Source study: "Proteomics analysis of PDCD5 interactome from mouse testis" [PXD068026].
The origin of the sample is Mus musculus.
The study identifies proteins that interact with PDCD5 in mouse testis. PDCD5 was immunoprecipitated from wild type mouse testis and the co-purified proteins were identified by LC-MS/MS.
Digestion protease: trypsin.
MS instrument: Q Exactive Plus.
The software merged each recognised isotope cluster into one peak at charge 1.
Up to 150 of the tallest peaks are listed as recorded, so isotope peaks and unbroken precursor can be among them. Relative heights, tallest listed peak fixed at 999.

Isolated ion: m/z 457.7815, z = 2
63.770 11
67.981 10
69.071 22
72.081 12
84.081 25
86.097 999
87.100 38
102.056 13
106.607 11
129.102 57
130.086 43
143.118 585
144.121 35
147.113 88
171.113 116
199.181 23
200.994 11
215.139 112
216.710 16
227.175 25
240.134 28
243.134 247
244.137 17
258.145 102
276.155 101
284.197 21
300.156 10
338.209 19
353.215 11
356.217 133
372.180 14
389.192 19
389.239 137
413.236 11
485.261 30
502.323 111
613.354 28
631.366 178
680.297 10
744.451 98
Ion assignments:
147.113 → y1
276.155 → y2
389.239 → y3
502.323 → y4
631.366 → y5
744.451 → y6
171.113 → b1
284.197 → b2
413.236 → b3
129.102 → y1-H2O
130.086 → y1-NH3
258.145 → y2-H2O
613.354 → y5-H2O
143.118 → a1
199.181 → int IL-CO
215.139 → int IE-CO
227.175 → int IL
243.134 → int IE
338.209 → int IEI-H2O
356.217 → int IEI
485.261 → int EILE
84.081 → K-NH3 immonium
86.097 → L/I immonium
102.056 → E immonium
87.100 → L/I immonium iso1
144.121 → a1 iso1
244.137 → int IE iso1
Proposed sequence: (+57.02)-LIEILEK
Probability correct: 90%
Modified residues: carbamidomethylation on the N-terminus | Calculated mass: 913.5484 Da | Explained intensity: 95% | Cleavages seen: 6 of 6 | Precursor neutral mass: 913.548 Da | Stretches of unproven order: none